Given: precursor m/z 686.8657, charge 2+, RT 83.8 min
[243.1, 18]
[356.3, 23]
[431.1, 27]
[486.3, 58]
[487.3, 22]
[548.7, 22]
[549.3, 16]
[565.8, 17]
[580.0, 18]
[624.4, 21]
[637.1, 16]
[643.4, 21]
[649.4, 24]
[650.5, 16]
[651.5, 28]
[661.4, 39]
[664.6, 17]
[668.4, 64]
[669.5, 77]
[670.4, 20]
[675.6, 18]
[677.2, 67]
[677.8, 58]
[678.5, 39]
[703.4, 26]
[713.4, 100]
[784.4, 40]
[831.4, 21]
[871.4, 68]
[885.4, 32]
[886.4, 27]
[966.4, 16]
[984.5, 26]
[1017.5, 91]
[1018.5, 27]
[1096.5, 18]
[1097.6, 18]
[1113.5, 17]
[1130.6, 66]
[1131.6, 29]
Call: NQIGEQGMAAILK 90%
Chemical formula: C58H101N17O19S | Theoretical neutral mass: 1371.7180 Da | Precursor mass error: -0.9 ppm | Share of listed intensity explained: 30% | Bond coverage: 5 of 12 | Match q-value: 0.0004 | Species: Magallana gigas | Neutral mass: 1371.717 Da | Order not shown by the fragments: N1-Q2, G4-E5, G7-I11, L12-K13
Identified fragments:
- 1017.5: y10
- 1130.6: y11
- 677.8: precursor-H2O++
- 1131.6: y11 M+1
- 1018.5: y10 M+1
- 703.4: y7
- 356.3: b3 or y3-NH3
- 831.4: y8
- 243.1: b2 or y2-NH3
- 1096.5: b11-NH3
- 1113.5: b11
- 565.8: y11++

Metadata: Organism(s): Magallana gigas. Experimental condition: material: gill mitochondria; extract: phosphoprotein-enriched mitochondrial proteins. The sample was digested using trypsin. Fragmentation was done with CID. MS2 resolution: low (0.5 m/z tolerance).